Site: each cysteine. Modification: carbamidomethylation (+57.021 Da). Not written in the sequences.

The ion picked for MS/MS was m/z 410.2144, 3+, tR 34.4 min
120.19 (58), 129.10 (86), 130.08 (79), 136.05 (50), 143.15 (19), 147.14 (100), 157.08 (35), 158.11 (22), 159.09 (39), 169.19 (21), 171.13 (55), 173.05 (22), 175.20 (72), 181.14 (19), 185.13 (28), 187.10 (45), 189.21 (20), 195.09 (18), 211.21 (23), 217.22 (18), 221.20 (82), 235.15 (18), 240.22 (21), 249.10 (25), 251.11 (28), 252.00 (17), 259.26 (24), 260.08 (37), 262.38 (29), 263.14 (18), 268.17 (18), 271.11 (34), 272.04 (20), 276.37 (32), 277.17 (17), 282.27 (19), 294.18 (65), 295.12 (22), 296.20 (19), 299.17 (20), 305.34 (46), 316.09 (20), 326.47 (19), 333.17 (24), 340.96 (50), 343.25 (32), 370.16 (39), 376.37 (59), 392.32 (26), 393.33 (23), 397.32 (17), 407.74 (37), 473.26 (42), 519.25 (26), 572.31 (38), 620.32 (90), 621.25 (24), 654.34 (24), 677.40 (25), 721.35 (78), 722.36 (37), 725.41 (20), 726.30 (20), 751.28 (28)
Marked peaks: 147.14 = y1, 294.18 = y2, 620.32 = y6, 677.40 = y7, 407.74 = y8^2, 185.13 = b2, 305.34 = b6^2, 340.96 = b7^2, 751.28 = b8, 376.37 = b8^2, 129.10 = y1-H2O, 157.08 = a2, 120.19 = imm. F, 621.25 = y6 M+1
Suggested sequence: PSETHGAAAIFK
Probability: 99%
Modified residues: none
Precursor mass error: -2.8 ppm
Explained intensity: 33%
Cleavages seen: 8 of 11
Protein: Myoferlin (MYOF, Q9NZM1)
Location: 1082-1093
Cleavage: one end was not made by the enzyme
Residues whose order the peaks leave open: P1-S2, E3-T4, A9-I10

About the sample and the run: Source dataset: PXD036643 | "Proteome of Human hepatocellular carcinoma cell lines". The sample material stems from Homo sapiens. Conditions of this sample: run type: fraction series; strain: HCCLM3; material: cultured cells; health: hepatocellular carcinoma; medium: DMEM with 10% fetal bovine serum; extract: whole-cell lysate tryptic peptides, high-pH reversed-phase fractionated; fraction: 4. The proteins were cleaved with trypsin. Note that the data were acquired on Q Exactive HF with HCD fragmentation. Low-resolution MS/MS; allow 0.5 m/z on fragment masses.